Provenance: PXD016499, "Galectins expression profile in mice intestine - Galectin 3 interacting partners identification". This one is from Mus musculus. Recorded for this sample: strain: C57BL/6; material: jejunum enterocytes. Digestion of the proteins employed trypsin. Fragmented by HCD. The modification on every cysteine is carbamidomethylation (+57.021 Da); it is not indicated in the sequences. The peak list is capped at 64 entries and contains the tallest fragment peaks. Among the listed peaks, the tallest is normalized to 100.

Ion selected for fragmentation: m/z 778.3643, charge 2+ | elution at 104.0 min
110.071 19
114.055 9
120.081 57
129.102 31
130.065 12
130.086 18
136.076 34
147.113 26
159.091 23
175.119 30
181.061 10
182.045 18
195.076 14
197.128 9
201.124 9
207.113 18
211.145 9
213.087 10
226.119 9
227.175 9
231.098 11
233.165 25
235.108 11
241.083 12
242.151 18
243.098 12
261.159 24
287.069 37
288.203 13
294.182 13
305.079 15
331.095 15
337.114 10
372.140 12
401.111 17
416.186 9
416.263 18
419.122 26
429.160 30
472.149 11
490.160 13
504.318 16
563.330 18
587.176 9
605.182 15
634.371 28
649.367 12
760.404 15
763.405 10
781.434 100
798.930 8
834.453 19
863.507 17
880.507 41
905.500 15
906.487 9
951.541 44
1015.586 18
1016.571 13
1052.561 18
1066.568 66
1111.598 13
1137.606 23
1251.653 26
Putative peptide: [+42.0106]-DM[+15.9949]NADAVFAFQLR (prob. 80%) or something unlisted (prob. 20%)
Labelled peaks:
120.08  imm F
175.12  y1+
241.08  b2-CH4SO+
242.15  int QL
287.07  b2-H2O+
288.20  y2+
305.08  b2+
401.11  b3-H2O+
416.26  y3+
419.12  b3+
472.15  b4-H2O+
490.16  b4+
563.33  y4+
587.18  b5-H2O+
605.18  b5+
634.37  y5+
781.43  y6+
880.51  y7+
951.54  y8+
1066.57  y9+
1137.61  y10+
1251.65  y11+